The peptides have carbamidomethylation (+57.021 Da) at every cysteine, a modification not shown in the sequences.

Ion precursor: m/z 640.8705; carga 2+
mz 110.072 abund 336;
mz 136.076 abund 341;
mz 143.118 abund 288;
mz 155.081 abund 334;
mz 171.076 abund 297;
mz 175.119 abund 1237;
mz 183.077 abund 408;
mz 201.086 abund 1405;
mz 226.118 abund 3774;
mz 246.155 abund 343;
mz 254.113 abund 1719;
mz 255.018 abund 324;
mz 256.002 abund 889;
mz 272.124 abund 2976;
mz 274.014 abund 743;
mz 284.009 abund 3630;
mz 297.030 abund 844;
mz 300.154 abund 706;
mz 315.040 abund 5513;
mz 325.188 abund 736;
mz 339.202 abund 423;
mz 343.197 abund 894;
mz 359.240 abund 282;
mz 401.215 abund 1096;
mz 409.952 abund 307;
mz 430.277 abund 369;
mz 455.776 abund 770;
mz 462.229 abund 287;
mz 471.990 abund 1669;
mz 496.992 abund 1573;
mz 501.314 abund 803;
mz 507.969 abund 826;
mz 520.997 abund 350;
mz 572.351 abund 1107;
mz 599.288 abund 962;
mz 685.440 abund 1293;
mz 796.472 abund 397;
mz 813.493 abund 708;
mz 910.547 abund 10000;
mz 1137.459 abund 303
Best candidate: EAAVPQLAAALAR
Certainty: 99%
Theoretical neutral mass: 1279.7248 Da
Intensity explained: 56%
Bond coverage: 11 of 12
Protein's organism: Homo sapiens
Order not fixed by the main ion series: E1-A2
Fragment matches: 175.119 (y1), 183.077 (b2-H2O), 201.086 (b2), 226.118 (int PQ), 246.155 (y2), 254.113 (b3-H2O), 272.124 (b3), 325.188 (int VPQ), 339.202 (int PQL), 359.240 (y3), 430.277 (y4), 455.776 (y9++), 501.314 (y5), 572.351 (y6), 685.440 (y7), 796.472 (y8-NH3), 813.493 (y8), 910.547 (y9)

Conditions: The specimen is from Homo sapiens. The spectra were recorded with HCD fragmentation.